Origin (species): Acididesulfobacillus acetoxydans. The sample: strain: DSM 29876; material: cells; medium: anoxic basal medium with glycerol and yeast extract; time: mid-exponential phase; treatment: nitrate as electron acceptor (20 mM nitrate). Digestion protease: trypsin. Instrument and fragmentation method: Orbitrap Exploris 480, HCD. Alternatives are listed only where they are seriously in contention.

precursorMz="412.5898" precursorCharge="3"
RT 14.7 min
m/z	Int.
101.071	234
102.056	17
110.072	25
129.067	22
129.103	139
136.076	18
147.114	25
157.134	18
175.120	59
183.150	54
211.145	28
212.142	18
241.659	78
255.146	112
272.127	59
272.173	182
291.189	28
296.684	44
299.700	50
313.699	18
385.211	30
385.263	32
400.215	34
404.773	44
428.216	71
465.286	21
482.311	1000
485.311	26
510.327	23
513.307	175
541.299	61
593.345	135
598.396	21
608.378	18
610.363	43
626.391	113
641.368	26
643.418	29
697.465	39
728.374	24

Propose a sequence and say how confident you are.
IKAEALQPLPR, 0.99

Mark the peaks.
482.311	y4
101.071	Q immonium
272.173	y2
513.307	b5
593.345	y5-NH3
626.391	b6
255.146	y2-NH3
241.659	y4^2+
175.120	y1
272.127	internal AEA
183.150	internal PL-CO
385.211	internal AEAL
211.145	internal PL
485.311	a5
598.396	a6
465.286	y4-NH3
313.699	b6^2+
608.378	b6-H2O
102.056	E immonium

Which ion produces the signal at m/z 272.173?
You are looking at y2 at m/z 272.173, which corresponds to the last 2 residues (PR), charge 1+.

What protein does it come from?
L-aspartate oxidase (DEACI_0555, A0A8S0WVX0), residues 401 to 411.

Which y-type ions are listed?
y1, y2 and y4.